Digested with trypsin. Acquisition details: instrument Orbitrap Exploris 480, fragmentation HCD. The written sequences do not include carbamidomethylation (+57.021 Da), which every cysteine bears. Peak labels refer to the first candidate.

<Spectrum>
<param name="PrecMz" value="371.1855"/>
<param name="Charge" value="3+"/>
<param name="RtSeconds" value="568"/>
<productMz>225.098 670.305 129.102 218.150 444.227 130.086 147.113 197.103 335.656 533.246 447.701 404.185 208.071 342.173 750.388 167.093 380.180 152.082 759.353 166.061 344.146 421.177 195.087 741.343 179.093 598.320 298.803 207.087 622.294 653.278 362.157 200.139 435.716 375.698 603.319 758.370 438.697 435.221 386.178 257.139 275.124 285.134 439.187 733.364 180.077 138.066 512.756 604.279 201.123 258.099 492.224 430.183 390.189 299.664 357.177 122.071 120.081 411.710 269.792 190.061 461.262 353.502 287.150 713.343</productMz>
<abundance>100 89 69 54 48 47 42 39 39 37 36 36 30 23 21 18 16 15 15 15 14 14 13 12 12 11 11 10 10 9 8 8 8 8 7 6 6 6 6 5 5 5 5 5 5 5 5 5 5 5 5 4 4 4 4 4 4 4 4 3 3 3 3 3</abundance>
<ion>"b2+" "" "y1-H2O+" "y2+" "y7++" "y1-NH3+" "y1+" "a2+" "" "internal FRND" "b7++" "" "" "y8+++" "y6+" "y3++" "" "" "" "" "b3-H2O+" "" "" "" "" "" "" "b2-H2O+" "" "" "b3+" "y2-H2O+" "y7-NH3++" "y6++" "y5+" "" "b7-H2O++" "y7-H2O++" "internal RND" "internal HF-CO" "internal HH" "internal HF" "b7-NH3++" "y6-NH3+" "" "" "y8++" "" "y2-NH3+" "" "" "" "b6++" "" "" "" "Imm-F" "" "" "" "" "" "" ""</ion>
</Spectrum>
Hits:
  SHHFRNDAK (confident, 99%)
Chemical formula: C47H70N18O14
Backbone bonds with an ion: 7 of 8
Neutral mass: 1110.535 Da
Residues whose order the peaks leave open: R5-N6